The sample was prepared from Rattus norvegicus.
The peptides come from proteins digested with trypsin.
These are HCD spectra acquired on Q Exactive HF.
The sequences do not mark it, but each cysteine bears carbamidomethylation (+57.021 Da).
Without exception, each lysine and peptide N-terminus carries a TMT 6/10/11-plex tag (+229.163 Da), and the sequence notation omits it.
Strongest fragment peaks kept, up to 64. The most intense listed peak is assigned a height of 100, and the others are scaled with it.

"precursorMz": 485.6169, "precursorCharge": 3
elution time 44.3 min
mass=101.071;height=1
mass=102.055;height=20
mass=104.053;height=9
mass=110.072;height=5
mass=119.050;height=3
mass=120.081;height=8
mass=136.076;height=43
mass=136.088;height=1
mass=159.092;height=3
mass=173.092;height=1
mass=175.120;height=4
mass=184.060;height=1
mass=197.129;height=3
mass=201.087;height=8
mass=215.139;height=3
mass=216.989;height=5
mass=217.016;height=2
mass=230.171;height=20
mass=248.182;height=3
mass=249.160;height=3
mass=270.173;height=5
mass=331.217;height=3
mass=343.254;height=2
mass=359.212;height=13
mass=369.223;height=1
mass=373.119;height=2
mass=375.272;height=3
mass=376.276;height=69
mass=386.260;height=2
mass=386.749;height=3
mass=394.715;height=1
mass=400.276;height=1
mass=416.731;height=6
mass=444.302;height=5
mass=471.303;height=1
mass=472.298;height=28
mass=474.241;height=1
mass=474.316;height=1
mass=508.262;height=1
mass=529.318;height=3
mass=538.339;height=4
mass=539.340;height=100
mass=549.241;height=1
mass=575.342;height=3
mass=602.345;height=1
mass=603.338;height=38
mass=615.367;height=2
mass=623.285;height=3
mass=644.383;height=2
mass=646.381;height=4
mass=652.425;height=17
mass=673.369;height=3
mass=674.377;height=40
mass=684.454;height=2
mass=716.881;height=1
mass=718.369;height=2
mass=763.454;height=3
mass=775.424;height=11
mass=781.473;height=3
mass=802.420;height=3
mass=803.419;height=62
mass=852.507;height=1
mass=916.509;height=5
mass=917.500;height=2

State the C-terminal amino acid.
Lysine [K].

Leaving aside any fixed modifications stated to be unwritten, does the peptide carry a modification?
No, none to report.

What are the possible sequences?
EIMAEIYK, 0.99

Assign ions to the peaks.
[(539.34, "y2"), (376.28, "y1"), (803.42, "b5"), (136.08, "Imm-Y"), (674.38, "b4"), (603.34, "b3"), (472.30, "b2"), (102.06, "Imm-E"), (230.17, "whole tag"), (652.43, "y3"), (359.21, "b1"), (775.42, "a5"), (104.05, "Imm-M"), (201.09, "int. AE"), (270.17, "y2++"), (916.51, "b6"), (444.30, "a2"), (646.38, "a4"), (763.45, "y4-H2O"), (575.34, "a3"), (331.22, "a1"), (781.47, "y4"), (852.51, "y5"), (173.09, "int. AE-CO")]